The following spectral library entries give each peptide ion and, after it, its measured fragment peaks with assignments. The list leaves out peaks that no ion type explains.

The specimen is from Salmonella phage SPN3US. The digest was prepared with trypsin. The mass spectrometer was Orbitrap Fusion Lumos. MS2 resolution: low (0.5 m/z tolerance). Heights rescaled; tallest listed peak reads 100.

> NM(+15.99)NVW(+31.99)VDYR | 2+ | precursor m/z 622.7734
* (136.06,6) (Imm-Y)
* (157.12,6) (y1-H2O)
* (175.23,18) (y1)
* (245.12,12) (b2-NH3)
* (262.11,37) (b2)
* (338.20,100) (y2)
* (359.14,7) (b3-NH3)
* (376.18,13) (b3)
* (447.26,5) (a4)
* (453.24,25) (y3)
* (475.26,10) (b4)
* (552.29,23) (y4)
* (553.15,4) (y4 13C)
* (613.96,9) (precursor-H2O++)
* (753.37,16) (y5-NH3)
* (770.38,47) (y5)
* (771.34,5) (y5 13C)
* (869.44,29) (y6)
* (983.48,48) (y7)
* (984.52,10) (y7 13C)
Estimated confidence: probable

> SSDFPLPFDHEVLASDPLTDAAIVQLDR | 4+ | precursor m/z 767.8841
* (120.14,26) (Imm-F)
* (147.09,19) (a2)
* (157.13,25) (y1-H2O or b2-H2O)
* (175.12,52) (y1 or b2)
* (290.14,76) (y2 or b3)
* (403.24,25) (y3)
* (437.15,18) (b4)
* (531.31,54) (y4)
* (612.35,19) (y5-H2O)
* (630.36,100) (y5)
* (631.36,19) (y5 13C)
* (647.34,22) (b6)
* (743.39,72) (y6)
* (814.44,60) (y7)
* (815.33,17) (y7 13C)
* (879.40,21) (b16++)
* (885.46,23) (y8)
* (1000.49,28) (y9)
* (1001.40,18) (y9 13C)
* (1101.49,38) (y10)
* (1102.46,13) (y10 13C)
Estimated confidence: secure